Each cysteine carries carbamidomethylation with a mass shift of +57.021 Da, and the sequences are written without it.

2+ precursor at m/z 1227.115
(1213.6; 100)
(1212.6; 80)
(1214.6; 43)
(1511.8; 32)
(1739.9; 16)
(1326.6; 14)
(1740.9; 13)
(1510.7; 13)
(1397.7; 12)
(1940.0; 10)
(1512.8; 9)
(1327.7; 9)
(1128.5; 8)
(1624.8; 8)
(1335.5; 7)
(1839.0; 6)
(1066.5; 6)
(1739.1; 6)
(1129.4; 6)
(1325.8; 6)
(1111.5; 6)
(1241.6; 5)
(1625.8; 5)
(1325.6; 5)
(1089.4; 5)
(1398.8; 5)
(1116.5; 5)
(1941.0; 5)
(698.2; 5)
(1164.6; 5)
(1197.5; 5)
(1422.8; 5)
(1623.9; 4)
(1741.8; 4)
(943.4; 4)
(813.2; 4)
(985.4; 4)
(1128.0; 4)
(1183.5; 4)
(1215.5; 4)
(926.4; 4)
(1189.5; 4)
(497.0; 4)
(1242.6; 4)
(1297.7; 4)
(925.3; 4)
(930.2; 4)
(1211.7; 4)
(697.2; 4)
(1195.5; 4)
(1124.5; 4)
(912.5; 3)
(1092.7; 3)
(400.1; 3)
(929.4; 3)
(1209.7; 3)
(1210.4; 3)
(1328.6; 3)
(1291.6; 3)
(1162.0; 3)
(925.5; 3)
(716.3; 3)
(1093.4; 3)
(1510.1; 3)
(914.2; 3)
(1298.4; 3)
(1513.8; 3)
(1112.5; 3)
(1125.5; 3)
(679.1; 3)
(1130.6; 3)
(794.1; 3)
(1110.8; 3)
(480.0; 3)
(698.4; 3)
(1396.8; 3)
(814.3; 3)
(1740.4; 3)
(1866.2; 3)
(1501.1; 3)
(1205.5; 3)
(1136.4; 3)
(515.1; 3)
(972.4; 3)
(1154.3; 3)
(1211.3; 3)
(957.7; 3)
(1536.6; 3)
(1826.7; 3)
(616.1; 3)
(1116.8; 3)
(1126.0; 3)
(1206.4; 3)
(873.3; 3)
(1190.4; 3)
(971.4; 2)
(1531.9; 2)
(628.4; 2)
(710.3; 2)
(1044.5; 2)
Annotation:
y6	628.4
b8-17	697.2
y9-17	912.5
b10-17	925.5
y10	1044.5
b12-17	1111.5
b12-17 13C	1112.5
b12	1128.5
b12 13C	1129.4
y12	1212.6
a13	1213.6
b13	1241.6
b13 13C	1242.6
y13	1325.8
y14	1396.8
y15	1511.8
y15 13C	1512.8
y16	1624.8
y16 13C	1625.8
y17	1739.9
y18	1839.0
y19	1940.0
y19 13C	1941.0
Call: AGAANETVDIDAIPADAMVLDVGPK
ID confidence: 0.99
Theoretical neutral mass: 2452.2156 Da; Explained intensity: 48%; Cleavages seen: 10 of 24; From protein: Phosphoglycerate kinase (pgk, B5ZPA0); Neutral mass: 2452.215 Da

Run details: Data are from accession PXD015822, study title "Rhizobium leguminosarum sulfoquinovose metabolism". The specimen is from Rhizobium cf. leguminosarum. Sample conditions: material: whole cell lysate; treatment: sulfoquinovose. Enzyme: trypsin. Spectra from LTQ Orbitrap Elite, fragmentation method CID. Fragment m/z values are accurate only to about 0.5.